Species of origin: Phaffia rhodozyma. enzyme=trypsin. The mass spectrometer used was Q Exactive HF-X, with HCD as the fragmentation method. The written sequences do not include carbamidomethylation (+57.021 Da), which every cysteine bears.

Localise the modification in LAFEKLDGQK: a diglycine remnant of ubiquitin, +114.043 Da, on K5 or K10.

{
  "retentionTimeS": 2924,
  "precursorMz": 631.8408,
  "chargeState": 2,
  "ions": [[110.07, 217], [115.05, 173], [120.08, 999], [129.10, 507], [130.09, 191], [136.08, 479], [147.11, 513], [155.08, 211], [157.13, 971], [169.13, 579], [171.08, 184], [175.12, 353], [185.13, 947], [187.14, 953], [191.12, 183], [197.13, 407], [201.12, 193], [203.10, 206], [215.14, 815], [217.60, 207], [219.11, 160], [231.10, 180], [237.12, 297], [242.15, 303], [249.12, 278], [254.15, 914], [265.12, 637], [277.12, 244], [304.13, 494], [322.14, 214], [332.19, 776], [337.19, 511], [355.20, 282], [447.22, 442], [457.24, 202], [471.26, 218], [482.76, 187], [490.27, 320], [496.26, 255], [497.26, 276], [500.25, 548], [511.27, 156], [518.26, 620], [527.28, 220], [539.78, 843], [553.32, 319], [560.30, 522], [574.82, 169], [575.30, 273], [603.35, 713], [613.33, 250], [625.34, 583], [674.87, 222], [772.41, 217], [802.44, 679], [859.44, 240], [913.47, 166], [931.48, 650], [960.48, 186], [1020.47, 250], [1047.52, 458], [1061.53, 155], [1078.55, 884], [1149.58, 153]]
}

Agreement with y1 at 147.11, y4 at 447.22 and y5 at 560.30 is found for K5 but not for K10. The site of modification is K5; the peptide is LAFEK(gg)LDGQK.

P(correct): 0.99
Annotation: 120.08 [imm(F)], 129.10 [y1-H2O], 130.09 [y1-NH3], 147.11 [y1], 157.13 [a2], 185.13 [b2], 332.19 [b3], 447.22 [y4], 457.24 [b7-H2O++], 471.26 [internal K(gg)LD], 539.78 [y8++], 560.30 [y5], 575.30 [y9++], 802.44 [y6], 913.47 [b7-H2O], 931.48 [b7], 1061.53 [y8-NH3], 1078.55 [y8], 1149.58 [y9]